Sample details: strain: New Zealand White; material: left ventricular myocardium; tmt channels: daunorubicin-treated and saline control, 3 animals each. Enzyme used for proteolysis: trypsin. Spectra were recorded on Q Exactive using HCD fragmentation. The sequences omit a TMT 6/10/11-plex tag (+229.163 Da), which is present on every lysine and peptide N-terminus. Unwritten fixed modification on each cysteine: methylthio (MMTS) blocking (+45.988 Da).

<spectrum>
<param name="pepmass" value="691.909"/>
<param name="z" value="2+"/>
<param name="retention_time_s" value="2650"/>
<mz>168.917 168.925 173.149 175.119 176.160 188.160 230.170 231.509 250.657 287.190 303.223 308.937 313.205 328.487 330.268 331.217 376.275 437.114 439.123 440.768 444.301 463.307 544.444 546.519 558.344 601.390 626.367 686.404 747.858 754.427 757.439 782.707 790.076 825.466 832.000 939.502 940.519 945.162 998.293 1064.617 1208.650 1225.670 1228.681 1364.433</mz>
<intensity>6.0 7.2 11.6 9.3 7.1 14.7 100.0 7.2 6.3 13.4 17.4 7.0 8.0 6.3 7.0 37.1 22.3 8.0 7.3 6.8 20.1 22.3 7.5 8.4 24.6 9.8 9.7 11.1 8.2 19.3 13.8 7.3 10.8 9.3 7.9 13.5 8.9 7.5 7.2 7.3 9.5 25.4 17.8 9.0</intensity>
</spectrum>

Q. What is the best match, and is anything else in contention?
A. {"TLNAGAYSK": 0.99}

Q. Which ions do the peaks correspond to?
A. y1 at 376.28, y2 at 463.31, y3 at 626.37, y5 at 754.43, y6 at 825.47, y7 at 939.50, b1 at 331.22, b2 at 444.30, b3 at 558.34, b5 at 686.40, b6 at 757.44, a1 at 303.22, tag ion at 230.17

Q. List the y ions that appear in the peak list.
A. y1, y2, y3, y5, y6 and y7.

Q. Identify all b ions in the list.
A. b1, b2, b3, b5 and b6.